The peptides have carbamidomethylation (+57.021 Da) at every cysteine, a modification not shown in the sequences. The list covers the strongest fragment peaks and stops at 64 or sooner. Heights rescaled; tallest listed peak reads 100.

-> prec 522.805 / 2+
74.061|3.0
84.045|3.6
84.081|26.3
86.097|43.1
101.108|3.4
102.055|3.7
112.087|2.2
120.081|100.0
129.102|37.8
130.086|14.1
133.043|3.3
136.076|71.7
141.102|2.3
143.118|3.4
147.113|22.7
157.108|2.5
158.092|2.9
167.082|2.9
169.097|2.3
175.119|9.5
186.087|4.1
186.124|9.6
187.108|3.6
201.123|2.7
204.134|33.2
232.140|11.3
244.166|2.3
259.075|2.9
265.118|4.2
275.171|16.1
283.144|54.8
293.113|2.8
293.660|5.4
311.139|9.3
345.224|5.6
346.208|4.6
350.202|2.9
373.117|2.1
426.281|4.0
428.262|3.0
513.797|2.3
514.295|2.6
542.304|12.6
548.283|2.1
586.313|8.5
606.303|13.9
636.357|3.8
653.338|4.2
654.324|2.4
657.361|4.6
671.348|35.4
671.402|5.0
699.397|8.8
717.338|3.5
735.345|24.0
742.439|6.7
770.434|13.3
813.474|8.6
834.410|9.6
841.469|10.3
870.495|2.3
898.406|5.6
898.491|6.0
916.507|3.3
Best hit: RGLVCLAAGK
Estimated confidence: very strong
Also possible: none close
Calculated mass: 1043.5910 Da | Intensity explained: 41% | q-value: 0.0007 | Protein: 4-aminobutyrate aminotransferase (COPRO5265_1072, B5Y9D6) | Protein's organism: Coprothermobacter proteolyticus | Stretches of unproven order: R1-V4
Fragment ions: y1 147.113, y2 204.134, y3 275.171, y4 346.208, b4 426.281, b5 586.313, b5++ 293.660, b6 699.397, b6++ 350.202, b7 770.434, b8 841.469, b9 898.491, y1-H2O 129.102, y1-NH3 130.086, y2-H2O 186.124, y2-NH3 187.108, a6 671.402, a7 742.439, a8 813.474, a9 870.495, prec-H2O++ 513.797, Imm-K-NH3 84.081, Imm-L/I 86.097, Imm-K 101.108, Imm-R-NH3 112.087, Imm-C(cam) 133.043, prec-H2O++ iso1 514.295
Likely co-fragmented peptide: FYENM[Oxidation]IGR (2+, m/z 523.24): y1 175.119, y2 232.140, b2 311.139, y3 345.224, y5 606.303, y6 735.345, y7 898.406

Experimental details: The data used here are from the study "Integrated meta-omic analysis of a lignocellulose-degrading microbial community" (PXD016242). A cellulose-degrading, methane-producing microbial consortium (SEM1b) enriched from a biogas reactor was grown on spruce cellulose and sampled over its life cycle at eight time points in triplicate flasks. Metaproteomics, with metatranscriptomics and metabolomics, was used to estimate absolute protein and RNA levels and protein-to-RNA ratios per population over time. Conditions of this sample: organism: SEM1b microbial consortium (Ruminiclostridium thermocellum, Coprothermobacter proteolyticus, Methanothermobacter thermautotrophicus and others); material: cells from culture; medium: spruce cellulose medium; time: 23 h. Enzyme: trypsin. Instrument = Q Exactive; fragmentation = HCD.